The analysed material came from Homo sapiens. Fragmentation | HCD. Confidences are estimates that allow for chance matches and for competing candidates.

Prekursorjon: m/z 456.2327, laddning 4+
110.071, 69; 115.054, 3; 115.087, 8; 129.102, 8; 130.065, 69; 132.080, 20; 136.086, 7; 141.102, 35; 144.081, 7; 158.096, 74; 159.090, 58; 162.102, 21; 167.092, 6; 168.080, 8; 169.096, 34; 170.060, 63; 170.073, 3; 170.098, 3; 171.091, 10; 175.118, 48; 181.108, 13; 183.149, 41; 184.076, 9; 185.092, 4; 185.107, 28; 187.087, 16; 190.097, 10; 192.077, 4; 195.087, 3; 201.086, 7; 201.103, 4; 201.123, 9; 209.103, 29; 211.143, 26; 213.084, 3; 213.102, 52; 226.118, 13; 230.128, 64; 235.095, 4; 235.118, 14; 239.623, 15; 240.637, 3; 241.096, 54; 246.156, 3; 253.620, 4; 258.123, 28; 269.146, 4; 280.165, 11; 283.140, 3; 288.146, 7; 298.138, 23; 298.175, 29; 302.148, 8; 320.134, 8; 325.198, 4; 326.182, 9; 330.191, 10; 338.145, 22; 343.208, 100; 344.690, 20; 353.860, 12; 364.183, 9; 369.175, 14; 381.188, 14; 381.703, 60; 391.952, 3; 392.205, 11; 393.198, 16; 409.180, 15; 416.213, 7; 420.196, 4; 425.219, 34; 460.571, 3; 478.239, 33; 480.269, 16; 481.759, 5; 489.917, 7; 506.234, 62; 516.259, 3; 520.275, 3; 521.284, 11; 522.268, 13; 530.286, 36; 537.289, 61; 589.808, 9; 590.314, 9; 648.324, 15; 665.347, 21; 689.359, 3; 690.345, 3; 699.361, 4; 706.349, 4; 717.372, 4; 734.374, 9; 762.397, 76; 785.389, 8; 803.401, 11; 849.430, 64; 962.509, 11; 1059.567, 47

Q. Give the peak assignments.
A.
175.118	y1 +R
246.156	y2 +A
343.208	y3 +P
480.269	y4 +H
240.637	y4++
537.289	y5 +G
269.146	y5++
665.347	y6 +Q
762.397	y7 +P
381.703	y7++
849.430	y8 +S
425.219	y8++
962.509	y9 +L
481.759	y9++
1059.567	y10 +P
530.286	y10++
353.860	y10+++
734.374	y14++
489.917	y14+++
522.268	y15+++ +P
391.952	y15++++
258.123	b2 +WA
325.198	y3-H2O
326.182	y3-NH3
648.324	y6-NH3
416.213	y8-H2O++
521.284	y10-H2O++
589.808	y11-H2O++
690.345	y13-NH3++
478.239	b9-H2O++
230.128	a2
141.102	int. AP-CO
167.092	int. GH-CO
169.096	int. AP
181.108	int. AH-CO
183.149	int. PL-CO
185.092	int. SP
195.087	int. GH
201.086	int. AE
201.123	int. LS
209.103	int. AH
211.143	int. PL
226.118	int. PQ
235.118	int. HP
280.165	int. PLS-H2O
283.140	int. PQG
298.138	int. PAE
298.175	int. PLS
320.134	int. EAH-H2O
338.145	int. EAH
369.175	int. APAE
409.180	int. AEAH
420.196	int. PQGH
506.234	int. PAEAH
110.071	H immonium
159.090	W immonium
170.098	int. AP 13C
590.314	y11-H2O++ 13C

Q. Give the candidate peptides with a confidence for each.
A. WAPAEAHPLSPQGHPAR
Probability correct: 99%
Close rivals: none in contention